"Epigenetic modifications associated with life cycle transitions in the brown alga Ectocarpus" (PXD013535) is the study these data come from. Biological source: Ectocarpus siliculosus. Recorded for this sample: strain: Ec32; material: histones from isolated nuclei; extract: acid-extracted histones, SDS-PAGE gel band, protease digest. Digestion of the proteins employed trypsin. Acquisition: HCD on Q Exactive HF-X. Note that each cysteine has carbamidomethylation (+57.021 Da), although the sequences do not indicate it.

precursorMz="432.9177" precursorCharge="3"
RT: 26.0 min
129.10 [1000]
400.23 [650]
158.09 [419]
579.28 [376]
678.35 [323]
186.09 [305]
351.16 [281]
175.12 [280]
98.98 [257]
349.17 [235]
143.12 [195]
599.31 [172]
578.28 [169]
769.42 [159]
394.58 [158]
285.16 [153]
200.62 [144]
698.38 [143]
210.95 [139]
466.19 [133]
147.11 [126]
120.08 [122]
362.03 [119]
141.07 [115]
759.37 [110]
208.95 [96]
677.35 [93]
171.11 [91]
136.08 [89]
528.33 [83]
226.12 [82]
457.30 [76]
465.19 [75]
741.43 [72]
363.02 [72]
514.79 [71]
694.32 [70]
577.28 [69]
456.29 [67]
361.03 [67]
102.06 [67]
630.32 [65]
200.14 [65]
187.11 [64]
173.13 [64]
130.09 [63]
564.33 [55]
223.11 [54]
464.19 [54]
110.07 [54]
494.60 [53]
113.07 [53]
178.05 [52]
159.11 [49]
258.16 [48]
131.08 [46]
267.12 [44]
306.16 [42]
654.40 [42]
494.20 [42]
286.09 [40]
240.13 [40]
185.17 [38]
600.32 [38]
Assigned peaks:
- imm(E), 102.06
- y1-NH3, 158.09
- y1, 175.12
- a2, 187.11
- y3 2+, 200.62
- y10 3+, 394.58
- y3, 400.23
- y4, 528.33
- b6, 698.38
- a7, 741.43
- b7, 769.42
Peptide candidates: {"DVRVEVAKPQR": 0.99}
Mods: none
Calculated monoisotopic mass: 1295.7310 Da
Explained intensity: 26%
Backbone bonds with an ion: 5 of 10
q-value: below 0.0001
Source protein: Eukaryotic initiation factor 4B (EIF4B, D7FML6)
Location: 209-219
Taxon: Ectocarpus siliculosus
Neutral mass: 1295.731 Da
Order not fixed by the main ion series: V2-V6, P9-Q10